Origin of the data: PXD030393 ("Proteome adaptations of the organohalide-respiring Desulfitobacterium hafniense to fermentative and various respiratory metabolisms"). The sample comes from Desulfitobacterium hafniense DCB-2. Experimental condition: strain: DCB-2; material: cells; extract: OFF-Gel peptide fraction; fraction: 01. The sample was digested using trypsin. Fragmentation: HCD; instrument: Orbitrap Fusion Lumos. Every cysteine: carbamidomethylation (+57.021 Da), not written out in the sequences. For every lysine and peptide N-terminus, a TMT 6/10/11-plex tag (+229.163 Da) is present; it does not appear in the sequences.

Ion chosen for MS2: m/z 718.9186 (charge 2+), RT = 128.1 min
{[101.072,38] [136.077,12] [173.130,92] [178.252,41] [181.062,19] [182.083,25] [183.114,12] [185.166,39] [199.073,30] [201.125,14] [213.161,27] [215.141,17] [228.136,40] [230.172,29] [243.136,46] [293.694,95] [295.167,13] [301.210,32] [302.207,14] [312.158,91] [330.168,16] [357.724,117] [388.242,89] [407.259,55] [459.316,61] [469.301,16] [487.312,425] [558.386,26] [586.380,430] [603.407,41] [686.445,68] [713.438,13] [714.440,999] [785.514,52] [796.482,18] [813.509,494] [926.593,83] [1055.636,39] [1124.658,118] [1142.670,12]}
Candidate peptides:
* ASVVQVLESIY 0.99
Calculated mass: 1435.8125 Da; Mass error: +7.0 ppm; Share of listed intensity explained: 89%; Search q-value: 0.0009; From protein: Basic membrane lipoprotein (Dhaf_2259, B8FSS9); Residues: 290-300; Precursor neutral mass: 1435.823 Da; Residues whose order the peaks leave open: none
Peak assignments:
182.083 y(1)
295.167 y(2)
301.210 b(1)
388.242 b(2)
487.312 b(3)
586.380 b(4)
714.440 b(5)
813.509 b(6)
926.593 b(7)
1055.636 b(8)
1142.670 b(9)
469.301 b(3)-H2O
796.482 b(6)-NH3
1124.658 b(9)-H2O
459.316 a(3)
558.386 a(4)
686.445 a(5)
785.514 a(6)
173.130 int SI-CO
183.114 int SI-H2O
185.166 int VL-CO
201.125 int SI
213.161 int VL
215.141 int LE-CO
228.136 int VQ
243.136 int LE
312.158 int LES-H2O
330.168 int LES
101.072 Imm-Q
136.077 Imm-Y
230.172 tag ion